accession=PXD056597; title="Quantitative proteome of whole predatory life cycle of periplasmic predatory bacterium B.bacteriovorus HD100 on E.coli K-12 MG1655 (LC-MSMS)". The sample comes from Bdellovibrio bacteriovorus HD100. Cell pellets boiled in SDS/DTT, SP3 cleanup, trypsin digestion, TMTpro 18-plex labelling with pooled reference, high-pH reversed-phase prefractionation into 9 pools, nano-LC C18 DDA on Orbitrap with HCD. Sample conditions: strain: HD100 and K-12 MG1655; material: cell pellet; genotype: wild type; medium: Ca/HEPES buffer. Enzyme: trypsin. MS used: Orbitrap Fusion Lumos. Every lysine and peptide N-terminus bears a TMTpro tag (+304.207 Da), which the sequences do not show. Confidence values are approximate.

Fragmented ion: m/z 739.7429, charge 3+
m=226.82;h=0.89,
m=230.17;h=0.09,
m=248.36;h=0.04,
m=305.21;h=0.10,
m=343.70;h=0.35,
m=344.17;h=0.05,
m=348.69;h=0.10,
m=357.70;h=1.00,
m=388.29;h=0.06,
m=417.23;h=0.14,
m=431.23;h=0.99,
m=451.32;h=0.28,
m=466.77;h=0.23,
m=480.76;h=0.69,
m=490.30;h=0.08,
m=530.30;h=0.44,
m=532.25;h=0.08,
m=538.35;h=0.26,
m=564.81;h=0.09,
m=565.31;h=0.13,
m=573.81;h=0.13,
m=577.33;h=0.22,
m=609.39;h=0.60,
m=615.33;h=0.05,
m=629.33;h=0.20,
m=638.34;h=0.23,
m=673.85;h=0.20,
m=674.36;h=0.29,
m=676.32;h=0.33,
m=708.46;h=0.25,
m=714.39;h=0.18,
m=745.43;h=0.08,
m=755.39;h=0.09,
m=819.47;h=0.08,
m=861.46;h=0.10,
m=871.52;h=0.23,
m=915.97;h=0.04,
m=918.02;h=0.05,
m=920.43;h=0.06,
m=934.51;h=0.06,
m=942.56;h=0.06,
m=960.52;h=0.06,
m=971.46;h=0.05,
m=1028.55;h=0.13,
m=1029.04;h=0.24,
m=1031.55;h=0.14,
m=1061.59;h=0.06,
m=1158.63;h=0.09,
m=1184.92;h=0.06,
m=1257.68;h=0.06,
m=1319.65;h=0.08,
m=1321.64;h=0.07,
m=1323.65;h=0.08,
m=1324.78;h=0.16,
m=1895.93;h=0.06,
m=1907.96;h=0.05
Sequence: GQSHFVVSEAYVASK (near certain)
Calculated monoisotopic mass: 2216.2087 Da | Precursor mass error: -0.8 ppm | Cleavages seen: 13 of 14 | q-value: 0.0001 | Protein's organism: Bdellovibrio bacteriovorus | Neutral mass: 2216.207 Da | Residues the ladder does not order: G1-Q2
Peak annotations: 357.70 is b4(2+); 431.23 is b5(2+); 480.76 is b6(2+); 609.39 is y3; 530.30 is b7(2+); 674.36 is b10(2+) isotope; 451.32 is y1; 538.35 is y2; 708.46 is y4; 871.52 is y5; 638.34 is b9(2+); 577.33 is b3; 629.33 is b9-18(2+); 673.85 is b10(2+); 714.39 is b4; 573.81 is b8(2+); 861.46 is b5; 305.21 is whole tag; 348.69 is b4-18(2+); 755.39 is b11(2+); 564.81 is b8-18(2+); 1158.63 is y8; 490.30 is b2; 960.52 is b6; 942.56 is y6